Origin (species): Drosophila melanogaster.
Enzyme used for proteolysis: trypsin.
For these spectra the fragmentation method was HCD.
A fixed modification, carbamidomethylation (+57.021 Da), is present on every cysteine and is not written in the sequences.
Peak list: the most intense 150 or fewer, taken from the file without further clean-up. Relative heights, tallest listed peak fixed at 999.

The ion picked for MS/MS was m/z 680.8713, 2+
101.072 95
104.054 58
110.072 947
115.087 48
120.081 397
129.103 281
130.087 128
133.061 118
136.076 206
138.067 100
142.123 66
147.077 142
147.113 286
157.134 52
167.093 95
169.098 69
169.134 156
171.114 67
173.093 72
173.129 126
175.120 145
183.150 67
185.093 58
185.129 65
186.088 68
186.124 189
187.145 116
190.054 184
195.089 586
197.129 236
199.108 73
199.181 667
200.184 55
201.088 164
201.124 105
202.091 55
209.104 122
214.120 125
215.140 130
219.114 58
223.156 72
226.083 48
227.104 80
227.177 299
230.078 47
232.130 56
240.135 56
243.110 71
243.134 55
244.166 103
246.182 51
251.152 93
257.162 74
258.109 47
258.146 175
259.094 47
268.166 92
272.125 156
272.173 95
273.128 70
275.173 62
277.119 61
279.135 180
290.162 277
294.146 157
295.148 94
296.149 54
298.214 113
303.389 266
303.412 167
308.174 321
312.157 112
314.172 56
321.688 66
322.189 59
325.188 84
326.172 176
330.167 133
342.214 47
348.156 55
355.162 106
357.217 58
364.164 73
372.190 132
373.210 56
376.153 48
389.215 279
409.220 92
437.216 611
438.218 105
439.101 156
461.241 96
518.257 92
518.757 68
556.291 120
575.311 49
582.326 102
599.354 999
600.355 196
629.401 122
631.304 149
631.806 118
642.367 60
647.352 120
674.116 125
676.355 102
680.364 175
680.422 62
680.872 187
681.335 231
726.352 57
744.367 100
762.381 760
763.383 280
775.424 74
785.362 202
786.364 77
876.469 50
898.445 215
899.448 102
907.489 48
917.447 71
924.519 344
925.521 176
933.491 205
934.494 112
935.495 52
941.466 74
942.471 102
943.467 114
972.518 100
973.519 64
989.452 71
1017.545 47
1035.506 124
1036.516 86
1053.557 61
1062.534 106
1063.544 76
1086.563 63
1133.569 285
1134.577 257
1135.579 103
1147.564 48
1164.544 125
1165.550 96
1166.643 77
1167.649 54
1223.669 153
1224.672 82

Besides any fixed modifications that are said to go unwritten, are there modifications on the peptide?
No.

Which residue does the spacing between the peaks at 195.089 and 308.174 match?
Delta = 113.085; match: leucine or isoleucine (L/I) (residue mass 113.084).

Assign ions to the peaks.
y1 +K = 147.11, y2 +Q = 275.17, y3 +N = 389.22, y5 +PI = 599.35, y8 +PLD = 924.52, y9 +E = 1053.56, y10 +L = 1166.64, y11 +G = 1223.67, b2 +HG = 195.09, b3 +L = 308.17, b4 +E = 437.22, b6 +PL = 647.35, b7 +D = 762.38, b9 +PI = 972.52, b10 +N = 1086.56, y1-H2O = 129.10, y1-NH3 = 130.09, y2-H2O = 257.16, y2-NH3 = 258.15, y3-NH3 = 372.19, y5-NH3 = 582.33, y8-NH3 = 907.49, y10-NH3 2+ = 575.31, b3-H2O = 290.16, b7-H2O = 744.37, a2 = 167.09, a4 = 409.22, precursor 2+ = 680.87, int PIN = 325.19, int PLD = 326.17, immonium Q = 101.07, immonium H = 110.07, b4 M+1 = 438.22, y5 M+1 = 600.36, b7 M+1 = 763.38, y8 M+1 = 925.52, b9 M+1 = 973.52, y10 M+1 = 1167.65, y11 M+1 = 1224.67

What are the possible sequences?
HGLEPLDPINQK
Posterior probability: 90%